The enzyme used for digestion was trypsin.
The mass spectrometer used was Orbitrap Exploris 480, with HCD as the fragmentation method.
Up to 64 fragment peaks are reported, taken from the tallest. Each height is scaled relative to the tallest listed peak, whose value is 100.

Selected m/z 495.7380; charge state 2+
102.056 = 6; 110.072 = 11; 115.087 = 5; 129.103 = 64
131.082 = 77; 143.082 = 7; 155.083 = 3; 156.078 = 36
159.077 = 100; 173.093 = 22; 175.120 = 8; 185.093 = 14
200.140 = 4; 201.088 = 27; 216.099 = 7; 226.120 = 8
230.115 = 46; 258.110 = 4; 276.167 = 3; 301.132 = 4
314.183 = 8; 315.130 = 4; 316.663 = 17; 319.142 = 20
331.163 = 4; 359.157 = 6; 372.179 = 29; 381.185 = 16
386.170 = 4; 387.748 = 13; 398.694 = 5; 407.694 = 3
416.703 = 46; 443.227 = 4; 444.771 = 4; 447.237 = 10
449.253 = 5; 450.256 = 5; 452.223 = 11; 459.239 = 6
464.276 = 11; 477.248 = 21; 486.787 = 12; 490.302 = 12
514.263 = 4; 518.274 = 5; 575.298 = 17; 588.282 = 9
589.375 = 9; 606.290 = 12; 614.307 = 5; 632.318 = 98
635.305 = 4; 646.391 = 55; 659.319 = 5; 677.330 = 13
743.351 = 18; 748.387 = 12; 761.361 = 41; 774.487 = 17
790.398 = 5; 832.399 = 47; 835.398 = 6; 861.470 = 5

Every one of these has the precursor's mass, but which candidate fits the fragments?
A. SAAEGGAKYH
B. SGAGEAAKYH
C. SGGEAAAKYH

A, i.e. SAAEGGAKYH. In terms of matched b and y ions, the counts are 16 for A, 7 for B and 6 for C.

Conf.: 99%
What each peak is:
159.077,b2
632.318,y6
131.082,a2
832.399,y8
230.115,b3
416.703,y8^2
761.361,y7
156.078,y1
372.179,y7-18^2
201.088,internal-AE
173.093,internal-AE-28
319.142,y2
743.351,y7-18
575.298,y5
316.663,y6^2
381.185,y7^2
110.072,imm H
452.223,y9^2
447.237,y3
314.183,internal-GGAK
143.082,internal-AA
835.398,b9
102.056,imm E
359.157,b4
518.274,y4
115.087,internal-AA-28
200.140,internal-AK
258.110,internal-AEG
331.163,a4
315.130,internal-AEGG
301.132,y2-18
407.694,y8-18^2